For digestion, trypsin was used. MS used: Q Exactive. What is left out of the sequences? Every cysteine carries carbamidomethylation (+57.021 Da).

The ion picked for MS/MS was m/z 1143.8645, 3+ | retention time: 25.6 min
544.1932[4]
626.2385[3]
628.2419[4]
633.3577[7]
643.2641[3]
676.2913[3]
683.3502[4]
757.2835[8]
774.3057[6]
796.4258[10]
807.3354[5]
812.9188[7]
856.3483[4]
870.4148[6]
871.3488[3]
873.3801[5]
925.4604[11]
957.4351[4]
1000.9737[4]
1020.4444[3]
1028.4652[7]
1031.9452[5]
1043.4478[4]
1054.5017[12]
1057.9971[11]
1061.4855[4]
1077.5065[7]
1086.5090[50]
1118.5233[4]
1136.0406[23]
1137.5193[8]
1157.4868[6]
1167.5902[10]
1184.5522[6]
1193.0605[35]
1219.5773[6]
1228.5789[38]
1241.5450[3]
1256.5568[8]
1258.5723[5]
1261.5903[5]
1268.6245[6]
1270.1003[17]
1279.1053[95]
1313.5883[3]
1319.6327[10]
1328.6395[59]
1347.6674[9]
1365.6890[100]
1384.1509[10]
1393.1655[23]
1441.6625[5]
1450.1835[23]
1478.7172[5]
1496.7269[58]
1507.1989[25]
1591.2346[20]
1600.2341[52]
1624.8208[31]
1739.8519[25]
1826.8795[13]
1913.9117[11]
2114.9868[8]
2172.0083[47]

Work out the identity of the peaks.
633.3577 → y6
796.4258 → y7 +Y
925.4604 → y8 +E
1054.5017 → y9 +E
1167.5902 → y10 +L
1268.6245 → y11 +T
1365.6890 → y12 +P
683.3502 → y12++
1496.7269 → y13 +M
1624.8208 → y14 +K
812.9188 → y14++
1739.8519 → y15 +N(+0.98)
1826.8795 → y16 +S
1913.9117 → y17 +S
1000.9737 → y18++ +S
2114.9868 → y20 +GG
1057.9971 → y20++
2172.0083 → y21 +G
1086.5090 → y21++
1136.0406 → y22++ +V
1193.0605 → y23++ +N
1228.5789 → y24++ +A
1279.1053 → y25++ +T
1328.6395 → y26++ +V
1393.1655 → y27++ +E
1450.1835 → y28++ +N
1507.1989 → y29++ +N
1600.2341 → y31++ +GE
774.3057 → b7
873.3801 → b8 +V
1258.5723 → b12
1347.6674 → y12-H2O
1478.7172 → y13-H2O
1077.5065 → y21-H2O++
1184.5522 → y23-NH3++
1219.5773 → y24-H2O++
1270.1003 → y25-H2O++
1319.6327 → y26-H2O++
1384.1509 → y27-H2O++
1441.6625 → y28-NH3++
1591.2346 → y31-H2O++
628.2419 → b6-NH3
757.2835 → b7-NH3
856.3483 → b8-NH3
1241.5450 → b12-NH3

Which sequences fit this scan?
MVGENNEVTANVGGGSSSN(+0.98)KMPTLEEYGTNLTK [confident]

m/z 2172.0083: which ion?
For m/z 2172.0083, the assignment is y21: the last 21 residues (GGGSSSNKMPTLEEYGTNLTK), charge 1+.

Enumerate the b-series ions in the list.
b7, b8 and b12.